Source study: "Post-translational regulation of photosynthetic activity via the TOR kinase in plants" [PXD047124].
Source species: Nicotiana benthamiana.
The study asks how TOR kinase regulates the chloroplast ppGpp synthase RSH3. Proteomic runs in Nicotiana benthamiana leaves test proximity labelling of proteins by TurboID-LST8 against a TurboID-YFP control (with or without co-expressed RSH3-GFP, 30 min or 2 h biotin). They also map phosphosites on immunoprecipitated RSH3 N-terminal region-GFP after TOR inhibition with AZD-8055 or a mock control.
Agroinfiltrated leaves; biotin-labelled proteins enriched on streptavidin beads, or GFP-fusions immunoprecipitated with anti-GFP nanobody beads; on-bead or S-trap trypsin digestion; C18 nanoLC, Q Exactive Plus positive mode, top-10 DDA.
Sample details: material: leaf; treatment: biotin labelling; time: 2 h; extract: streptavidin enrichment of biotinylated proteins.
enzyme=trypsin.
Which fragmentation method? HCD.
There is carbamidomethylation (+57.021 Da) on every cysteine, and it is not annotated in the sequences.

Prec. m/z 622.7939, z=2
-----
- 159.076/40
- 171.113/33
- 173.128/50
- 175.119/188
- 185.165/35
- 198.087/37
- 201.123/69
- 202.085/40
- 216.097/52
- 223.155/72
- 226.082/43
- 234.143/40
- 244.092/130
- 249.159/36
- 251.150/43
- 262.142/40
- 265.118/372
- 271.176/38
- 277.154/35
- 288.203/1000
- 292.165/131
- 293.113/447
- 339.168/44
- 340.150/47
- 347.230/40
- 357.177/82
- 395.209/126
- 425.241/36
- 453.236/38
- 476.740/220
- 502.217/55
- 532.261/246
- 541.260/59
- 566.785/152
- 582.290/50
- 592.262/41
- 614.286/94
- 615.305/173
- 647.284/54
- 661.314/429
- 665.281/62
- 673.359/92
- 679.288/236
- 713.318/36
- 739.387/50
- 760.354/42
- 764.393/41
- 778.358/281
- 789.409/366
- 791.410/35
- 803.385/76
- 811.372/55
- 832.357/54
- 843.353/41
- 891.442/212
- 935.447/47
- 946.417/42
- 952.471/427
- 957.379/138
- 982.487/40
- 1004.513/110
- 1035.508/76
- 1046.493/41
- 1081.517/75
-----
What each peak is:
288.20: y2
293.11: b2
661.31: y5
952.47: y7
265.12: a2
789.41: y6
532.26: y8-18^2+
476.74: y7^2+
175.12: y1
957.38: b7
292.17: YK internal
395.21: y6^2+
1081.52: y8
541.26: y8^2+
502.22: KEED internal
935.45: y7-17
271.18: y2-17
713.32: b5
ID: YEYKEEDLR (almost certain)
Mass error: +0.9 ppm
Measured neutral mass: 1243.573 Da